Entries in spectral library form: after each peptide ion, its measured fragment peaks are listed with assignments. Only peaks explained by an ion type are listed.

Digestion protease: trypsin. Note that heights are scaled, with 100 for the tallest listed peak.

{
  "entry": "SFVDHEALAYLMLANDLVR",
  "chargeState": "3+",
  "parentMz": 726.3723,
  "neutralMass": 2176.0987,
  "data": [[102.05, 7, "immonium E"], [104.05, 17, "immonium M"], [120.08, 77, "immonium F"], [136.08, 83, "immonium Y"], [175.12, 21, "y1"], [235.11, 7, "b2"], [387.27, 18, "y3"], [567.27, 11, "b10++"], [599.31, 7, "y5-NH3"], [616.34, 42, "y5"], [687.38, 100, "y6"], [715.30, 10, "b6"], [786.34, 29, "b7"], [800.46, 93, "y7"], [899.42, 35, "b8"], [931.50, 87, "y8"], [970.46, 99, "b9"], [1044.59, 21, "y9"], [1133.52, 75, "b10"], [1246.62, 24, "b11"]]
}
Probability correct: 99%

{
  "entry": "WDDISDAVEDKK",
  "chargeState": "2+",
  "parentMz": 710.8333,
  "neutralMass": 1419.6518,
  "data": [[129.10, 100, "y1-H2O"], [159.09, 20, "immonium W"], [275.21, 5, "y2"], [417.14, 7, "b3"], [689.39, 7, "y6"], [804.42, 6, "y7"], [891.44, 19, "y8"], [1004.52, 6, "y9"], [1119.56, 9, "y10"], [1234.58, 9, "y11"]]
}
Probability correct: 99%

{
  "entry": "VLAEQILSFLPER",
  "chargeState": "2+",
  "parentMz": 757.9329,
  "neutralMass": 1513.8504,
  "data": [[120.08, 14, "immonium F"], [213.16, 33, "b2"], [258.11, 9, "internal EQ"], [329.14, 18, "internal AEQ"], [384.19, 8, "y3-NH3"], [401.21, 32, "y3"], [413.24, 7, "b4"], [442.23, 13, "internal LAEQ"], [514.30, 15, "y4"], [541.30, 10, "b5"], [661.37, 18, "y5"], [748.40, 64, "y6"], [861.48, 100, "y7"], [974.56, 53, "y8"], [1102.63, 44, "y9"], [1231.67, 24, "y10"], [1302.71, 51, "y11"]]
}
Probability correct: 99%

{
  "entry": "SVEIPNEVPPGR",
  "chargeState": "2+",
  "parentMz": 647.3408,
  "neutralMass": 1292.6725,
  "data": [[187.11, 29, "b2"], [316.15, 33, "b3"], [426.25, 26, "y4"], [525.31, 8, "y5"], [768.40, 7, "y7"], [865.45, 100, "y8"]]
}
Probability correct: 99%

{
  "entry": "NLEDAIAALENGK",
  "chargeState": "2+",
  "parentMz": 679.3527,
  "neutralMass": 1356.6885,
  "data": [[102.05, 10, "immonium E"], [200.14, 100, "a2"], [228.13, 42, "b2"], [318.18, 23, "y3"], [357.17, 16, "b3"], [429.20, 12, "y4-H2O"], [447.22, 18, "y4"], [560.30, 19, "y5"], [631.34, 26, "y6"], [702.38, 58, "y7"], [815.46, 24, "y8"], [886.50, 16, "y9"], [1113.55, 12, "y11-NH3"]]
}
Probability correct: 99%